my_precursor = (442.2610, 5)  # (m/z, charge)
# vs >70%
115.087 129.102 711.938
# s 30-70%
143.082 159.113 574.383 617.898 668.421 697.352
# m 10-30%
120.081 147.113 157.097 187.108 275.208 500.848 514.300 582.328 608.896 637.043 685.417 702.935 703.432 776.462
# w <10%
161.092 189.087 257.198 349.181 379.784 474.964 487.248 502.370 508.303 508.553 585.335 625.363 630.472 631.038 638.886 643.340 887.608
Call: AAGVKQTESTSFLEKKVKKK
ID confidence: 99%
Elemental formula: C98H171N27O30
Monoisotopic mass: 2206.2685 Da
Intensity explained: 76%
From protein: Proteasome subunit alpha type-6 (PSMA6, P60900)
Residues: 167-186
Protein's organism: Homo sapiens
Stretches of unproven order: G3-V4, K5-T7, V17-K18
Assignments:
mz,ion
147.113,y1
275.208,y2
502.370,y4
630.472,y5
379.784,y6 2+
887.608,y7
500.848,y8 2+
574.383,y9 2+
617.898,y10 2+
668.421,y11 2+
711.938,y12 2+
474.964,y12 3+
776.462,y13 2+
637.043,y16 3+
143.082,b2
487.248,b10 2+
129.102,y1-H2O
257.198,y2-H2O
608.896,y10-H2O 2+
702.935,y12-H2O 2+
115.087,a2
157.097,internal GV
161.092,internal ST-CO
189.087,internal ST
120.081,immonium F
703.432,y12-H2O 2+ 13C

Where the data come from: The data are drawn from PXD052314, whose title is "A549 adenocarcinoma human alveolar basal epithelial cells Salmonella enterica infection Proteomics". Species listed for the study: Escherichia coli and Homo sapiens. Experimental condition: strain: A549; material: cells. These are peptides measured without any protease digest. Fragmentation by HCD; spectra measured on Orbitrap Exploris 480.